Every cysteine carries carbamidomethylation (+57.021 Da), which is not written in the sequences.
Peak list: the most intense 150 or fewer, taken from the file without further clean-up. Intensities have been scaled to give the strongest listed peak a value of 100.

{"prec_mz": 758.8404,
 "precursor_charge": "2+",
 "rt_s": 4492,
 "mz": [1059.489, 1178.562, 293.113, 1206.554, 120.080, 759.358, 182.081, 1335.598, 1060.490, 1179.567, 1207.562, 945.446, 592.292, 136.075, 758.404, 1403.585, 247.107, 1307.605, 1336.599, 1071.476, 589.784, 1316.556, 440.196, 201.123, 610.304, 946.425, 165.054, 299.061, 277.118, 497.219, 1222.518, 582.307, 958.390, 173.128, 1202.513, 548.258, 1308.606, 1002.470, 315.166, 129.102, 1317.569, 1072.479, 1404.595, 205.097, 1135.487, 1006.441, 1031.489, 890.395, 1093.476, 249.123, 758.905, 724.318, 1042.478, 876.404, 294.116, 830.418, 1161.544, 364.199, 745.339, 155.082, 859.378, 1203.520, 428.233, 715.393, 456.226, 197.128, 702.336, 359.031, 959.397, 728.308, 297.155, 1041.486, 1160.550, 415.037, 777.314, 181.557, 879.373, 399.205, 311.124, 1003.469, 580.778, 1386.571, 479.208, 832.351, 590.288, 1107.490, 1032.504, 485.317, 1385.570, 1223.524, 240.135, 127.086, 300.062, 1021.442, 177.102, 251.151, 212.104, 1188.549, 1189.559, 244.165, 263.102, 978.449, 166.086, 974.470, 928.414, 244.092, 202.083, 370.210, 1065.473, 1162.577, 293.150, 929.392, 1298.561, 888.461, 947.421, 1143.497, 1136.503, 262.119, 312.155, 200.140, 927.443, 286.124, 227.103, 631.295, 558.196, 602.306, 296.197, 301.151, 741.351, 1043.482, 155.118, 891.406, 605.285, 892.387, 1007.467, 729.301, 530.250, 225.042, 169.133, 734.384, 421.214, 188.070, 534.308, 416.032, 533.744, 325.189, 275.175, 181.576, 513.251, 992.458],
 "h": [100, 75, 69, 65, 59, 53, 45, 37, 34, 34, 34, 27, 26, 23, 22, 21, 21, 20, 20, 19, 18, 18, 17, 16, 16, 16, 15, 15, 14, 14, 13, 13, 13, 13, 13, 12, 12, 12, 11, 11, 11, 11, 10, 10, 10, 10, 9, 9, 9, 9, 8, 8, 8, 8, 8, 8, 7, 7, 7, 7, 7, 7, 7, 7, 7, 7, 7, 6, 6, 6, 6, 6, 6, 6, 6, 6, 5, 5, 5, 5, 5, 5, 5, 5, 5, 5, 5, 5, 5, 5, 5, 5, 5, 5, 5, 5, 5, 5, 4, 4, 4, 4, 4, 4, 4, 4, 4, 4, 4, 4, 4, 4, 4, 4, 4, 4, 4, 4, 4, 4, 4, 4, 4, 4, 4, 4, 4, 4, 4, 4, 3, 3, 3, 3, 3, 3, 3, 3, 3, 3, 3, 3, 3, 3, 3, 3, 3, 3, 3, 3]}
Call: LSNMLRDDGGFEY (0.99)
Theoretical neutral mass: 1515.6664 Da
Error: -0.1 ppm
Matched intensity: 58%
Backbone bonds with an ion: 12 of 12
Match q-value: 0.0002
Source protein: Coatomer subunit gamma-2 (COPG2, Q9UBF2)
Protein positions: 401-413
Organism: Homo sapiens
Measured neutral mass: 1515.666 Da
Identified fragments: 120.080 imm. F, 136.075 imm. Y, 173.128 a2, 177.102 int(GF-CO), 182.081 y1, 201.123 b2, 202.083 int(SN), 205.097 int(GF), 249.123 int(FE-CO), 262.119 int(GGF), 277.118 int(FE), 293.113 y2-H2O, 294.116 y2-H2O M+1, 297.155 b3-H2O, 311.124 y2, 315.166 b3, 530.250 b10++, 715.393 b6, 830.418 b7, 927.443 b8-H2O, 928.414 b8-NH3, 945.446 b8, 958.390 y8, 959.397 y8 M+1, 974.470 a9, 1002.470 b9, 1003.469 b9 M+1, 1031.489 a10, 1041.486 b10-H2O, 1059.489 b10, 1060.490 b10 M+1, 1071.476 y9, 1072.479 y9 M+1, 1178.562 a11, 1179.567 a11 M+1, 1188.549 b11-H2O, 1189.559 b11-H2O M+1, 1202.513 y10, 1203.520 y10 M+1, 1206.554 b11, 1207.562 b11 M+1, 1307.605 a12, 1308.606 a12 M+1, 1316.556 y11, 1317.569 y11 M+1, 1335.598 b12, 1336.599 b12 M+1, 1385.570 y12-H2O, 1386.571 y12-NH3, 1403.585 y12, 1404.595 y12 M+1

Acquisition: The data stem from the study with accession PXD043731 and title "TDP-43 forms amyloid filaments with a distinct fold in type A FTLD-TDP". Material from Homo sapiens was analysed. The digestion used chymotrypsin. Instrument and fragmentation method: Orbitrap Eclipse, HCD.